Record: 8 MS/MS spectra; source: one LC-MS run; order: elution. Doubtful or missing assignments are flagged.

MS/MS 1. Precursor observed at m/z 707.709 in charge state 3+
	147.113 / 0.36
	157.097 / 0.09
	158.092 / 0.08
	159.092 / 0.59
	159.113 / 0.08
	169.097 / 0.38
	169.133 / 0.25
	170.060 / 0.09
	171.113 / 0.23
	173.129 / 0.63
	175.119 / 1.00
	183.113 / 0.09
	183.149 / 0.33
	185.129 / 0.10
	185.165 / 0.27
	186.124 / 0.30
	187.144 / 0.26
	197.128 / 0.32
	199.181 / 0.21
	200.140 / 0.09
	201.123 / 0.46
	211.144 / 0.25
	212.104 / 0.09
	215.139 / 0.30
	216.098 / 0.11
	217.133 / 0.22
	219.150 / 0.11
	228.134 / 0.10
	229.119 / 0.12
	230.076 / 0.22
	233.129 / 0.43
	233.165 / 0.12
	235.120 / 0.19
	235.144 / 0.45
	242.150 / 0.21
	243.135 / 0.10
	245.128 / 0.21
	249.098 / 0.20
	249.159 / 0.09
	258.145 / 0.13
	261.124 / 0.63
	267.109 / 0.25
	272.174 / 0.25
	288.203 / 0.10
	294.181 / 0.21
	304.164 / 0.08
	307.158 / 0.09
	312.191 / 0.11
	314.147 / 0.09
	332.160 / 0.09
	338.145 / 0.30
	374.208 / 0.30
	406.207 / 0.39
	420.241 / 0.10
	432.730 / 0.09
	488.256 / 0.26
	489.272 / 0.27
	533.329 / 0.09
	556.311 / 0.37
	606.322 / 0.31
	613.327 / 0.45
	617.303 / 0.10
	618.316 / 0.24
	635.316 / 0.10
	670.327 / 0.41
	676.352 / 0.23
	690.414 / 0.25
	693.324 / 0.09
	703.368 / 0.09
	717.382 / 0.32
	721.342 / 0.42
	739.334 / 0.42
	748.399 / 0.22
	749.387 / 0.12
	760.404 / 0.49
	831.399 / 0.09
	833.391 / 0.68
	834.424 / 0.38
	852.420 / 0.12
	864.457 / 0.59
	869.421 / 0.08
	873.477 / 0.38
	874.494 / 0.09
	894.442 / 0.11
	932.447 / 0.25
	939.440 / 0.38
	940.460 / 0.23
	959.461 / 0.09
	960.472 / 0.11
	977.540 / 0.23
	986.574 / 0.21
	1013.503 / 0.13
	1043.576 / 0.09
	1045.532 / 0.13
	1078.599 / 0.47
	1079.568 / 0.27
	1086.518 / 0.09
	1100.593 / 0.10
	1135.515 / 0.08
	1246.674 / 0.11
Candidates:
1) HSQFIGYPITLFVEK[Carbamidomethyl]ER, probability 65%
2) HSQFIGYPITLFVE[Carbamidomethyl]KER, probability 5%
3) another sequence or form, probability 30%
These differ only in where the modification sits.
Peak identities (top candidate):
158.092	y1-NH3
175.119	y1
304.164	y2
307.158	b5^2
432.730	y6^2
489.272	y3
618.316	y4
670.327	b6
717.382	y5
833.391	b7
864.457	y6
977.540	y7
1078.599	y8

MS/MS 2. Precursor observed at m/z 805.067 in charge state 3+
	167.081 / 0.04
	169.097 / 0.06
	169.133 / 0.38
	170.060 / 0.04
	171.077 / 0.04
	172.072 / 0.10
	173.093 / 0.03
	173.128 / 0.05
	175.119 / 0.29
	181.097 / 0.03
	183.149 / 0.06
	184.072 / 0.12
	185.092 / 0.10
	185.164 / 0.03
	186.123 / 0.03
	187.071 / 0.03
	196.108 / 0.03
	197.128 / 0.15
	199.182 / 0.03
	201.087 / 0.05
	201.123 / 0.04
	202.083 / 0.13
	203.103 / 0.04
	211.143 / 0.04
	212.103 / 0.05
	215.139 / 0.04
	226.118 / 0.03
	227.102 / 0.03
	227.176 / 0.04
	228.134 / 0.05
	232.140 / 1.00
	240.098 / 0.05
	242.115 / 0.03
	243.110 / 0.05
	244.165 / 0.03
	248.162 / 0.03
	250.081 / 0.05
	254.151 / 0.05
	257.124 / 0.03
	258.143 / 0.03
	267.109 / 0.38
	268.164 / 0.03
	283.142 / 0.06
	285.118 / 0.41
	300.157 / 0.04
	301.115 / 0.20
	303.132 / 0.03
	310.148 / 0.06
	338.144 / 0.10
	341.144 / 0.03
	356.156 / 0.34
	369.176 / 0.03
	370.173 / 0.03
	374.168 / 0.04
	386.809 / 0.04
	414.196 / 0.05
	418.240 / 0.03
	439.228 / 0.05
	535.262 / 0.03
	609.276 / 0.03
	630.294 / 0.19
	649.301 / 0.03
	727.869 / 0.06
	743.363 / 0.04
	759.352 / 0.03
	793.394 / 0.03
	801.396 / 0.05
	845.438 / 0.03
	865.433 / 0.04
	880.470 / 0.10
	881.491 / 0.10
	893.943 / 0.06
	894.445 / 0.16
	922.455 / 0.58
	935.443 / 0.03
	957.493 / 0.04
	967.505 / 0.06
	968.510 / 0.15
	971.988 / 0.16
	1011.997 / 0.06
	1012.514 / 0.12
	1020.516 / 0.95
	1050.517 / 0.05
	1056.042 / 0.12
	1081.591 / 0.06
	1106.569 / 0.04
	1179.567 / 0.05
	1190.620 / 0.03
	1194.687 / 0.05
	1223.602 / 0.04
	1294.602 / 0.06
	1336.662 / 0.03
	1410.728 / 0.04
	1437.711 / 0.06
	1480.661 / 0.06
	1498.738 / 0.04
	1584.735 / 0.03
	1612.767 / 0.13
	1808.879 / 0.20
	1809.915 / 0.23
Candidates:
1) [Carbamidomethyl]-GSTAPVGGGAFPTIVEREPWDGR, probability 70%
2) another sequence or form, probability 30%
Peak identities:
169.097	internal AP
169.133	internal PV-CO
172.072	internal GGG
173.093	internal TA
175.119	y1
184.072	b2-H2O
197.128	internal PV
202.083	b2
215.139	internal TI
227.102	internal EP
232.140	y2
243.110	internal GGGA
254.151	internal PVG
268.164	internal APV
285.118	b3-H2O
303.132	b3
356.156	b4-H2O
374.168	b4
439.228	internal PVGGGA
630.294	y5
727.869	y12^2
759.352	y6
801.396	y13^2
865.433	y15^2
893.943	y16^2
922.455	y17^2
971.988	y18^2
1011.997	y19-NH3^2
1020.516	y19^2
1056.042	y20^2
1106.569	y21^2
1437.711	y12-NH3
1498.738	b16

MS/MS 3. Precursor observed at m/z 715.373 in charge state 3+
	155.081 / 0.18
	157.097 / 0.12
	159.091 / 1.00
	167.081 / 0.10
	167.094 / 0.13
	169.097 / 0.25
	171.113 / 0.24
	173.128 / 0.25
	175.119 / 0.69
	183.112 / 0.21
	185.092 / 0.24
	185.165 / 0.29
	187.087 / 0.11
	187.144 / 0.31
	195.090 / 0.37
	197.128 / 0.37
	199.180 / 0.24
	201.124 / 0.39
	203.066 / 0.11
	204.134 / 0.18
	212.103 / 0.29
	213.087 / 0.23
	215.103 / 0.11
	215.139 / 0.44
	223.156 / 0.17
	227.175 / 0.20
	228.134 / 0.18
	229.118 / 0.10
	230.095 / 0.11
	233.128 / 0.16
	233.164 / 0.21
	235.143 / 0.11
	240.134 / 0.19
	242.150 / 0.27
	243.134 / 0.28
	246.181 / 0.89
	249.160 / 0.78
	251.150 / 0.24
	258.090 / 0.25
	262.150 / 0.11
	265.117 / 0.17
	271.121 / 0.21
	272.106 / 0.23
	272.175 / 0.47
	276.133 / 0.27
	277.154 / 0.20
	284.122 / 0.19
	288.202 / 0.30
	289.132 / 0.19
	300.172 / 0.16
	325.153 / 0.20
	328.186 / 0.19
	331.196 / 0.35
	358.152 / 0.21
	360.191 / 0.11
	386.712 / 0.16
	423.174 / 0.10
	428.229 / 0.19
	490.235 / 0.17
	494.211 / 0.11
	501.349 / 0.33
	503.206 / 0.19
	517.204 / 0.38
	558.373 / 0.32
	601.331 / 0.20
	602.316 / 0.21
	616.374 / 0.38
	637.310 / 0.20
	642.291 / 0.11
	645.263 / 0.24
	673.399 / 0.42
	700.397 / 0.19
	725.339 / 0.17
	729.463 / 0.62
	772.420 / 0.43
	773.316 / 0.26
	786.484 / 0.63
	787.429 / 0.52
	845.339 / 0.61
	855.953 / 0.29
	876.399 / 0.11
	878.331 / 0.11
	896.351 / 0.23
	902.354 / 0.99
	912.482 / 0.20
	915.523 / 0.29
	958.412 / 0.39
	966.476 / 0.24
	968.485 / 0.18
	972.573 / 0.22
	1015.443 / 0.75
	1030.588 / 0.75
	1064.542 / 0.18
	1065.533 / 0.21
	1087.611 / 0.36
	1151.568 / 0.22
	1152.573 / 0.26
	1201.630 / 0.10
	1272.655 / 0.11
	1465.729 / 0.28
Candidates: none found

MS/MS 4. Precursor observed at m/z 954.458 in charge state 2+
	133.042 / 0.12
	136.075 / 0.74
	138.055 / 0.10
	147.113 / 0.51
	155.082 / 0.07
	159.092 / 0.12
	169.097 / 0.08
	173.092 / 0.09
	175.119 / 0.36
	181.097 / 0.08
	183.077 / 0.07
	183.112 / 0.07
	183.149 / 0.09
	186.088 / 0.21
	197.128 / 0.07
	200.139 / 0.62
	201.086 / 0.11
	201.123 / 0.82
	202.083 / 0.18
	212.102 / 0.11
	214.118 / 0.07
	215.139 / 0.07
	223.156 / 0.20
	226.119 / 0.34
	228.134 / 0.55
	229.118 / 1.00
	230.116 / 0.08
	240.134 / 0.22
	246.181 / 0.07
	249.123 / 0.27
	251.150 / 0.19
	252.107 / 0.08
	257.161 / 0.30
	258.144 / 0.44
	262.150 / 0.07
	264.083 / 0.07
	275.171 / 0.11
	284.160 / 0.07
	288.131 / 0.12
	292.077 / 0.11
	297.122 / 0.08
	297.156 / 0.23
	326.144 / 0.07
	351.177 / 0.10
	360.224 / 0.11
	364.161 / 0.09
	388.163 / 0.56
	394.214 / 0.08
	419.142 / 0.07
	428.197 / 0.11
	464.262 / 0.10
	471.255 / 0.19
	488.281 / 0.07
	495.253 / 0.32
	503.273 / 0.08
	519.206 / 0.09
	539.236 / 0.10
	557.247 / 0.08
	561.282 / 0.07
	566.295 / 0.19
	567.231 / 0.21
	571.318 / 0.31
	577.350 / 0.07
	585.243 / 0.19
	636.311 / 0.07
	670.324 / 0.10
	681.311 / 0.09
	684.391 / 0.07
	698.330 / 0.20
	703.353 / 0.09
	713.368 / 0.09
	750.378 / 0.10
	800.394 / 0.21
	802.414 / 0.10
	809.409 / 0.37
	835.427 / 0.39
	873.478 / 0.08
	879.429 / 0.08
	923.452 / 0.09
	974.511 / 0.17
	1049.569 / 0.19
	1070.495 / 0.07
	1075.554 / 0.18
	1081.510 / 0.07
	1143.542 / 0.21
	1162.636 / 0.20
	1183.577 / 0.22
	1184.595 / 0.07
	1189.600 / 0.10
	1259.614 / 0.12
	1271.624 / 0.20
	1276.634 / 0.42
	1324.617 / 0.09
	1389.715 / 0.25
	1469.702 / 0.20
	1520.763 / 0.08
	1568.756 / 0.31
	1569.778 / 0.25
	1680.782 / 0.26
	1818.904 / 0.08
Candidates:
1) [Carbamidomethyl]-AVC[Carbamidomethyl]MLSNTTAVAEAWAR, probability 75%
2) another sequence or form, probability 25%
Peak identities:
133.042	imm(C(cam))
159.092	imm(W)
175.119	y1
200.139	a2
228.134	b2
388.163	b3
503.273	y4
519.206	b4
703.353	y6
802.414	y7
974.511	y9
1075.554	y10
1189.600	y11
1259.614	y12-NH3
1276.634	y12
1389.715	y13
1520.763	y14
1680.782	y15

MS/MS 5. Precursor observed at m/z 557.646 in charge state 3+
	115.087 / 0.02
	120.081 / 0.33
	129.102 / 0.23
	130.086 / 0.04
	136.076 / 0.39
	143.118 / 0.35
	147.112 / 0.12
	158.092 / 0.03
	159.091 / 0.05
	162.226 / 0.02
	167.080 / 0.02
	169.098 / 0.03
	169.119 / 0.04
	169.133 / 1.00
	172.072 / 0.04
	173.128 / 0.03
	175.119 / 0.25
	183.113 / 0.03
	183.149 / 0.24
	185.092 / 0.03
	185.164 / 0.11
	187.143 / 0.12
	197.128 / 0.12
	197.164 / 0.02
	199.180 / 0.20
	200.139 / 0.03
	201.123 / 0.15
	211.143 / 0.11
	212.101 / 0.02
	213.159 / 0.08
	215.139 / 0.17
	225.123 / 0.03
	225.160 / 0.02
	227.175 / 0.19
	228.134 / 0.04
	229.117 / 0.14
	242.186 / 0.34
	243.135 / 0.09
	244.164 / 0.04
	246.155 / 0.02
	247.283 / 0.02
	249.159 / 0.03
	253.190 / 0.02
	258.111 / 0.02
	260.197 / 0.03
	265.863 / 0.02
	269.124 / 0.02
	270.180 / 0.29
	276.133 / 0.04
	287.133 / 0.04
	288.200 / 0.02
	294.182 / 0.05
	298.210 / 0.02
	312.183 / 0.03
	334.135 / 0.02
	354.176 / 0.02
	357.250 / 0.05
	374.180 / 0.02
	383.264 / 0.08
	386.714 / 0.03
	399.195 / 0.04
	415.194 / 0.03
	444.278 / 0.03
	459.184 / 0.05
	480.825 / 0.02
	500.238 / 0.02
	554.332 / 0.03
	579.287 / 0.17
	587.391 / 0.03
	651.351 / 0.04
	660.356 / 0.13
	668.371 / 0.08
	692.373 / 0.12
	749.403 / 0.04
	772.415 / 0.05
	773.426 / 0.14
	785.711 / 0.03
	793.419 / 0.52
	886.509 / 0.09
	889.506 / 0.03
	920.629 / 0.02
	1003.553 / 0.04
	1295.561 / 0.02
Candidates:
1) [Carbamidomethyl]-LVINGNPITIFQER, probability 65%
2) another sequence or form, probability 35%
Peak identities:
120.081	imm(F)
143.118	a1
158.092	y1-NH3
175.119	y1
242.186	a2
269.124	internal GNP
270.180	b2
287.133	y2-NH3
383.264	b3
399.195	internal INGN
415.194	y3-NH3
554.332	b5
579.287	y4
651.351	b6-NH3
668.371	b6
692.373	y5
793.419	y6
1003.553	y8

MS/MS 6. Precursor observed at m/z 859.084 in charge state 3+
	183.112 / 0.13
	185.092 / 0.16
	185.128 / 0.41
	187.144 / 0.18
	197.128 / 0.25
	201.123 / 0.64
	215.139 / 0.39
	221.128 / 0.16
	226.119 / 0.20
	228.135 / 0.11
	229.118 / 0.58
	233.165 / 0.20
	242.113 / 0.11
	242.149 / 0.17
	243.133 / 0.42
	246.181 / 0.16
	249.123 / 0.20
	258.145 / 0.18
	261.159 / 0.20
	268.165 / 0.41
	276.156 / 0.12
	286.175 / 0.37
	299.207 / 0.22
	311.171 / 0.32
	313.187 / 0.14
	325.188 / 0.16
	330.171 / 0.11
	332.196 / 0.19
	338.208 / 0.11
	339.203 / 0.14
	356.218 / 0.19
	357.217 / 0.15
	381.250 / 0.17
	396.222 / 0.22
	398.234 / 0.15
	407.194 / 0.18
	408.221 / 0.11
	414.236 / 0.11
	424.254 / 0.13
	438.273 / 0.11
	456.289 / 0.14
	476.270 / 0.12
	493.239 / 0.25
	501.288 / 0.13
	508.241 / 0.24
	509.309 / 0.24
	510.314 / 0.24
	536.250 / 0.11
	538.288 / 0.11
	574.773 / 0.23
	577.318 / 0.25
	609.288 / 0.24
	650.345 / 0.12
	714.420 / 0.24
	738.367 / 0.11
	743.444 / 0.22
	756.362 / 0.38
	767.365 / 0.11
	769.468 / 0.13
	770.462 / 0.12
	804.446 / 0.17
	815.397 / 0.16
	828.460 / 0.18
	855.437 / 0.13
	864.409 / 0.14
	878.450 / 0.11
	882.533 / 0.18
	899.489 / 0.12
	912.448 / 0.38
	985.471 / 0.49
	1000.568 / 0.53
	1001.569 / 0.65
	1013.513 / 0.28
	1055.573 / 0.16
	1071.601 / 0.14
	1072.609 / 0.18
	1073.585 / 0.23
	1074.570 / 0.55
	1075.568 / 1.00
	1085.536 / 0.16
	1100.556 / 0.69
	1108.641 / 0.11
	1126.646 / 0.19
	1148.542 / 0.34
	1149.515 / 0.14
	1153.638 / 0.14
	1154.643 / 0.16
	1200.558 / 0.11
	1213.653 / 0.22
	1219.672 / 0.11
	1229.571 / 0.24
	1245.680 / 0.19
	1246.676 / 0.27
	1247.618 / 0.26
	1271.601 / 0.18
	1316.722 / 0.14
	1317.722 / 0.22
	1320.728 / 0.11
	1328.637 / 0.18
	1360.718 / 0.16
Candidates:
1) IK[Carbamidomethyl]WGDAGAEYVVESTGVFTTMEK, probability 30%
2) [Carbamidomethyl]-IKWGDAGAEYVVESTGVFTTMEK, probability 30%
3) another sequence or form, probability 40%
These differ only in where the modification sits.
Peak identities (top candidate):
258.145	y2-H2O
276.156	y2
299.207	b2
407.194	y3
493.239	b9^2
508.241	y4
574.773	b10^2
609.288	y5
738.367	b13^2
756.362	y6
855.437	y7
912.448	y8
985.471	b9
1013.513	y9
1148.542	b10
1229.571	y11
1247.618	b11
1328.637	y12

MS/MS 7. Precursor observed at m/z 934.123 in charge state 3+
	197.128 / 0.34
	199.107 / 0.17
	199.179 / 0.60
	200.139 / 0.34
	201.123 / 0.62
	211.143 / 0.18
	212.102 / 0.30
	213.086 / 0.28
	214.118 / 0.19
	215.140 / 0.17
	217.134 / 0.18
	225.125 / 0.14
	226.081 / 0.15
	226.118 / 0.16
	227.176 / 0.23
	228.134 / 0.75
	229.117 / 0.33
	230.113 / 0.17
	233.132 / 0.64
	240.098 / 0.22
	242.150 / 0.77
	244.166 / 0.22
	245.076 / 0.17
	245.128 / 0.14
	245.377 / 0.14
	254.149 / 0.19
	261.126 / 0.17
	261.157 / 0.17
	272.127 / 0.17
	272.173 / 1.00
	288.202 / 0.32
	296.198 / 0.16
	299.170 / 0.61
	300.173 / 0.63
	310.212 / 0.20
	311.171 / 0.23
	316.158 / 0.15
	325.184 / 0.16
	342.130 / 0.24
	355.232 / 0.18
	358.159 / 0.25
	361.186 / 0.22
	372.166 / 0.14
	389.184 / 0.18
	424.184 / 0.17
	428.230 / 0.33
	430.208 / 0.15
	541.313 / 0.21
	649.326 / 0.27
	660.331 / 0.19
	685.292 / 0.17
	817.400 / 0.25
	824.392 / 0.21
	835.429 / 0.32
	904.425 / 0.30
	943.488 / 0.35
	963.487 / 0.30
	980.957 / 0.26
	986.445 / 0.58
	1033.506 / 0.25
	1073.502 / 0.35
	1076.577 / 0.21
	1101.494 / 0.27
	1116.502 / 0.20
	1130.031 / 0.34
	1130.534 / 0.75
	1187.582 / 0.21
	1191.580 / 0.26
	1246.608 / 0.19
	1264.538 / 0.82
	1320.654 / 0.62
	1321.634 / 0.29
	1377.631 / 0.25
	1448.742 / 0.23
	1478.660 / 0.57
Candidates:
1) GALWILGEYC[Carbamidomethyl]STKEDIQSVMTEIR with an M+1 precursor, probability 90%
Modifications: carbamidomethylation on C10
Calculated monoisotopic mass: 2798.3619 Da
Explained intensity: 22%
Peak identities:
242.150	b3
288.202	y2
428.230	b4
541.313	b5
649.326	y5
835.429	y7
963.487	y8
1073.502	y18^2
1076.577	y9
1130.031	y19^2
1130.534	y19^2 M+1
1320.654	y11
1448.742	y12

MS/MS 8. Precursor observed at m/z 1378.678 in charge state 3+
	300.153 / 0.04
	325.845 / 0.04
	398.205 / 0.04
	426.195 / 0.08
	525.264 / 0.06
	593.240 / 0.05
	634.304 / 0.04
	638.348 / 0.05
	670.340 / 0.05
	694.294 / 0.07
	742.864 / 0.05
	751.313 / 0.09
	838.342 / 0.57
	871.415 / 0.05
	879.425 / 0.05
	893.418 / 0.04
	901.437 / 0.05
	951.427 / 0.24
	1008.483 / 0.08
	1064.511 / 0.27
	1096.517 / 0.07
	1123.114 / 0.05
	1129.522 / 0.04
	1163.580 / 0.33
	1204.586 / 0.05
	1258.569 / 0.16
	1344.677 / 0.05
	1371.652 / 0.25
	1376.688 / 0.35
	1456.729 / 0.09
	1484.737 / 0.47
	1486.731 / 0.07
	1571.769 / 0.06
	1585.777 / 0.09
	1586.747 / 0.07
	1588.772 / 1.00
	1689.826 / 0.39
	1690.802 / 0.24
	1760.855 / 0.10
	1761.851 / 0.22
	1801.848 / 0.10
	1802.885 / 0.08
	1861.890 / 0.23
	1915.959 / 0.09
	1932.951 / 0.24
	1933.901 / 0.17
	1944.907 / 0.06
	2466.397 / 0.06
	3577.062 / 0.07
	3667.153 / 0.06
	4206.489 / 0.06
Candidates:
1) DRFPYLSESYLITTDAAGSIATATPDGGVVLISGTGSNC[Carbamidomethyl]R with an M+1 precursor, probability 99%
Modifications: carbamidomethylation on C39
Calculated monoisotopic mass: 4132.0059 Da
Explained intensity: 77%
Peak identities:
426.195	internal PDGGV
525.264	internal PDGGVV
593.240	y5
694.294	y6
742.864	b12^2
751.313	y7
838.342	y8
879.425	b7
901.437	b15^2
951.427	y9
1008.483	b8
1064.511	y10
1163.580	y11
1258.569	b10
1371.652	b11
1376.688	y14
1484.737	b12
1571.769	y16-NH3
1585.777	b13
1588.772	y16
1689.826	y17
1760.855	y18
1761.851	b35-H2O^2
1801.848	b15
1861.890	y19
1932.951	y20

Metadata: Species: Homo sapiens. Conditions of this sample: strain: VM-CUB-1; material: cultured cells; genotype: HDAC5 overexpression (lentiviral); health: urothelial carcinoma; medium: DMEM GlutaMAX with 10% fetal calf serum. Digestion of the proteins employed trypsin. Note that the data were acquired on Q Exactive with HCD fragmentation.